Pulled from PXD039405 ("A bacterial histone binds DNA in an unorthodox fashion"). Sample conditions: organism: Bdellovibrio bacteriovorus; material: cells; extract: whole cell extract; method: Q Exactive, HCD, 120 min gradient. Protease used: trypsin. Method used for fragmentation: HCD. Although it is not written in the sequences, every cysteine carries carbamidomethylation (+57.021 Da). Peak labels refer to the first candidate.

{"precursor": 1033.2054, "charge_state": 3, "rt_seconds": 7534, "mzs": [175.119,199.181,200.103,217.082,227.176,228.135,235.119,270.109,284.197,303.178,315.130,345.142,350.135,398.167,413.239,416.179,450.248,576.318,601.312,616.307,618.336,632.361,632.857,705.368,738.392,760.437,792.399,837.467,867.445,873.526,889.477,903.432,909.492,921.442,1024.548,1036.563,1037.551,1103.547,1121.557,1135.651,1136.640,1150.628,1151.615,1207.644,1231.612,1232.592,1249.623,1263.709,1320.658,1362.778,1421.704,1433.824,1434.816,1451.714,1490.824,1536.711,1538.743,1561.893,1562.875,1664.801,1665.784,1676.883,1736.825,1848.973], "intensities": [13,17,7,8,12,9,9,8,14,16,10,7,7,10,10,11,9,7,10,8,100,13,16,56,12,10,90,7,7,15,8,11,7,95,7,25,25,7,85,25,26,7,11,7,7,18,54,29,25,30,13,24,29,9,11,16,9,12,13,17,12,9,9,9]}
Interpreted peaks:
| m/z | ion |
|---|---|
| 175.119 | y1 +R |
| 303.178 | y2 +Q |
| 450.248 | y3 +F |
| 618.336 | y5 +PA |
| 705.368 | y6 +S |
| 792.399 | y7 +S |
| 921.442 | y8 +E |
| 1121.557 | y10 +SL |
| 1249.623 | y11 +Q |
| 1320.658 | y12 +A |
| 1421.704 | y13 +T |
| 1536.711 | y14 +D |
| 1664.801 | y16 +GA |
| 227.176 | b2 +IL |
| 284.197 | b3 +G |
| 760.437 | b7 |
| 873.526 | b8 +L |
| 1135.651 | b10 +YV |
| 1263.709 | b11 +Q |
| 632.361 | b11^2 |
| 1362.778 | b12 +V |
| 1433.824 | b13 +A |
| 1490.824 | b14 +G |
| 1561.893 | b15 +A |
| 1676.883 | b16 +D |
| 889.477 | b17^2 +T |
| 1848.973 | b18 +A |
| 601.312 | y5-NH3 |
| 903.432 | y8-H2O |
| 1103.547 | y10-H2O |
| 1231.612 | y11-H2O |
| 1232.592 | y11-NH3 |
| 616.307 | y11-H2O^2 |
| 199.181 | a2 |
| 200.103 | internal-AQ |
| 217.082 | internal-DT |
| 228.135 | internal-VQ |
| 235.119 | internal-PH |
| 315.130 | internal-AGAD |
| 345.142 | internal-GADT |
| 413.239 | internal-LGLE |
| 416.179 | internal-DTAQ |
| 738.392 | internal-PHLYVQ |
| 632.857 | b11^2 13C |
| 1434.816 | b13 13C |
Candidate sequences: {"ILGLEPHLYVQVAGADTAQSLESSPAFQR": "confident"}
Molecular formula: C138H217N37O44
Explained intensity: 83%
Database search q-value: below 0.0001
From protein: Lipoprotein-releasing protein (B9G79_10165, A0A1Z3N8Z3)
Taxon: Bdellovibrio bacteriovorus
Observed mass: 3096.594 Da
Residues the ladder does not order: L4-H7, Y9-V10, S20-L21, P25-A26